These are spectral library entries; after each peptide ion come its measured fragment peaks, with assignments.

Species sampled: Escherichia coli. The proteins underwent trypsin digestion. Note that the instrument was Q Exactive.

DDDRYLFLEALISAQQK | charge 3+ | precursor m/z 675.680
(102.055 31)(imm(E))  (110.072 29)
(120.081 100)(imm(F))  (129.102 25)(y1-H2O)
(130.086 13)(y1-NH3)  (136.076 37)(imm(Y))
(143.118 25)  (147.113 16)(y1)
(157.133 15)  (158.092 28)
(159.092 19)  (171.113 23)
(175.119 68)  (199.181 20)
(200.103 15)(int. AQ)  (201.123 22)(int. IS)
(215.139 17)(int. LE-CO)  (242.150 35)
(243.134 23)(int. LE)  (258.145 19)(y2-NH3)
(261.160 18)(int. LF)  (275.171 22)(y2)
(304.817 27)  (313.187 14)
(346.154 27)  (386.205 14)(y3-NH3)
(417.192 16)  (474.267 23)(y4)
(561.300 82)(y5)  (569.096 22)
(584.268 19)(b9^2+)  (658.333 17)
(778.337 29)(b6)  (787.468 27)(y7)
(858.505 16)(y8)  (925.404 58)(b7)
(1038.488 33)(b8)  (1112.701 13)
(1167.528 23)(b9)  (1238.566 38)(b10)
Certainty: 99%